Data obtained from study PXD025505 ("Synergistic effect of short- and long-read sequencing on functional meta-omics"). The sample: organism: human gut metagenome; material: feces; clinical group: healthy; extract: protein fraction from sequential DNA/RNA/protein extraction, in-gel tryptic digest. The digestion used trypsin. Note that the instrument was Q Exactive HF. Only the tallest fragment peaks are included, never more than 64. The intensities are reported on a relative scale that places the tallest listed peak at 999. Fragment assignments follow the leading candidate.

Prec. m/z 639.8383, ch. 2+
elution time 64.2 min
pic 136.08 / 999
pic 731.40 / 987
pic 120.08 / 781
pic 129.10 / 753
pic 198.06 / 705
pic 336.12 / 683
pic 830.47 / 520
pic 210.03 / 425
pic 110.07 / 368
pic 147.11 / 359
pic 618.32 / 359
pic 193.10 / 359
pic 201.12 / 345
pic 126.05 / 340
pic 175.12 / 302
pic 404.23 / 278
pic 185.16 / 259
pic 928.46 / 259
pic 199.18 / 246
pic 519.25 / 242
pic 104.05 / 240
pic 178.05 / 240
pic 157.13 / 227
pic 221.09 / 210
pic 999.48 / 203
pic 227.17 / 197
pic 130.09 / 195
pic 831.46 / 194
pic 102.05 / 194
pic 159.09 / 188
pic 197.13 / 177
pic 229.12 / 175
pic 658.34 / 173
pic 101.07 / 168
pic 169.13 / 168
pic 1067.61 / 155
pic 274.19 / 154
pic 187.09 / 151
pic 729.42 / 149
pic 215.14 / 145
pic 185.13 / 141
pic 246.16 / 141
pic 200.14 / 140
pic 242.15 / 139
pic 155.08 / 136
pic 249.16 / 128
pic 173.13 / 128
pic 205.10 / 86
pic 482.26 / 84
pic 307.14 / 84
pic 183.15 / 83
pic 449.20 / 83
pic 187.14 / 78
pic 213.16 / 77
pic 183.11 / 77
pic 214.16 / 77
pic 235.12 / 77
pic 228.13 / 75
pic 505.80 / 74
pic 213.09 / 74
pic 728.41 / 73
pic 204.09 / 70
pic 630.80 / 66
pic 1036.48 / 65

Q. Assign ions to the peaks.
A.
175.12 y1+ +R
404.23 y4+ +TAG
519.25 y5+ +D
618.32 y6+ +V
731.40 y7+ +I
830.47 y8+ +V
221.09 b2+ +GY
336.12 b3+ +D
449.20 b4+ +L
193.10 a2+
136.08 immonium Y

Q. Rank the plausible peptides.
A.
* GYDLVIVDTAGR | 99%

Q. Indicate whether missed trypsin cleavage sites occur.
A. No site was missed.

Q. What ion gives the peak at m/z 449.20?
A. It is b4+ at m/z 449.20: the first 4 residues (GYDL), charge 1+.